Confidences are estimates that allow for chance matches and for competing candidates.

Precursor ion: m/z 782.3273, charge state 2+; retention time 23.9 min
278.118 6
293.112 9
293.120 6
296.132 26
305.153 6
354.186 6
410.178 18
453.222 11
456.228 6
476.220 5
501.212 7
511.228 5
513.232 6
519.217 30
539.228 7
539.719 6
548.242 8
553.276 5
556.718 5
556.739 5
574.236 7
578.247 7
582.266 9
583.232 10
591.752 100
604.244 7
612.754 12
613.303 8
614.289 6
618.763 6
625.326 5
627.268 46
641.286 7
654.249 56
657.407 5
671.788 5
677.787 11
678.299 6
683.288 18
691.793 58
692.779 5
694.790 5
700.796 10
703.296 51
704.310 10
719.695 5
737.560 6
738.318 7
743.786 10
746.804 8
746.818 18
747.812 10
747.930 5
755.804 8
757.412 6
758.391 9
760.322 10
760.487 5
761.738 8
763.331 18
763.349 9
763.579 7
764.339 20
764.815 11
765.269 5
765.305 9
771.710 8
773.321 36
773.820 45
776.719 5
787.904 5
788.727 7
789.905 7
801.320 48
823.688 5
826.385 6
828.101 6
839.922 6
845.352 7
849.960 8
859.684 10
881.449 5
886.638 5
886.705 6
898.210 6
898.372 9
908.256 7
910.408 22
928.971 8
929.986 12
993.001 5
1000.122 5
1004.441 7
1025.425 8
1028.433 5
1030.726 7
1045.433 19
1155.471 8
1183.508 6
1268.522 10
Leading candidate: ASHNEDFPFHAEY
Reliability: 99%
Modifications: none
Theoretical neutral mass: 1562.6426 Da
Precursor mass error: -1.6 ppm
Share of listed intensity explained: 57%
Ions assigned:
m/z 293.112: y2-H2O
m/z 296.132: b3
m/z 410.178: b4
m/z 453.222: internal-PFHA
m/z 501.212: y4-H2O
m/z 511.228: a5
m/z 513.232: y8²⁺
m/z 519.217: y4
m/z 539.228: b5
m/z 582.266: internal-PFHAE
m/z 583.232: b10-NH3²⁺
m/z 591.752: b10²⁺
m/z 618.763: b11-NH3²⁺
m/z 627.268: b11²⁺
m/z 654.249: b6
m/z 683.288: b12-NH3²⁺
m/z 691.793: b12²⁺
m/z 694.790: y11-NH3²⁺
m/z 703.296: y11²⁺
m/z 746.804: y12²⁺
m/z 763.349: y6
m/z 773.321: prec-H2O²⁺
m/z 773.820: prec-NH3²⁺
m/z 801.320: b7
m/z 898.372: b8
m/z 910.408: y7
m/z 1025.425: y8
m/z 1045.433: b9
m/z 1268.522: y10

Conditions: The origin of the sample is Mus musculus. Experimental condition: material: kidney; extract: endogenous peptide extract. The peptides under study were measured in the absence of a protease digestion step. MS instrument: timsTOF HT.